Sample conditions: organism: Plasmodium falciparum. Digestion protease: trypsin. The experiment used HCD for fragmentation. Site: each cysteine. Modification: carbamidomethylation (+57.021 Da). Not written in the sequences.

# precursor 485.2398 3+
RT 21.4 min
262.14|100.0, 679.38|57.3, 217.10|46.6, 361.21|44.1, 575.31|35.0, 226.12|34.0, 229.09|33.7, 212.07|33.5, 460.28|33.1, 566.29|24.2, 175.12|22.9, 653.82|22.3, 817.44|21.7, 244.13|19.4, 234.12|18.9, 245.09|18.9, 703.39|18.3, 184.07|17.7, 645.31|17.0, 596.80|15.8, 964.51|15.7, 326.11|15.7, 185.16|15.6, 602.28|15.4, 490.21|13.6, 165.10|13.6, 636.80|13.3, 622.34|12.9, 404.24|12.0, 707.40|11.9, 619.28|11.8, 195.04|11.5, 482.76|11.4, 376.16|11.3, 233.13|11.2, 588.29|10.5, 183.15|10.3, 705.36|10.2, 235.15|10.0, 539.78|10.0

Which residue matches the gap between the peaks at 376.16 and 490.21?
The gap amounts to 114.05; the matching residue is asparagine (N) at residue mass 114.04.

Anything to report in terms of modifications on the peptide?
Modifications to report: none.

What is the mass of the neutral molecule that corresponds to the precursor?
The calculation (m/z − 1.00728) × 3 returns 1452.698 Da.

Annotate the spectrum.
y2 262.14; y3 361.21; y4 460.28; y5 575.31; y6 703.39; y7 817.44; y8 964.51; y8²⁺ 482.76; y9²⁺ 539.78; y11²⁺ 653.82; b3 376.16; b4 490.21; b10²⁺ 596.80; y2-H2O 244.13; y10-NH3²⁺ 588.29; y11-NH3²⁺ 645.31; b2-NH3 245.09; a2 234.12; internal NN 229.09

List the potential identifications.
1. FNNNFNKDVVDK: very strong, 99%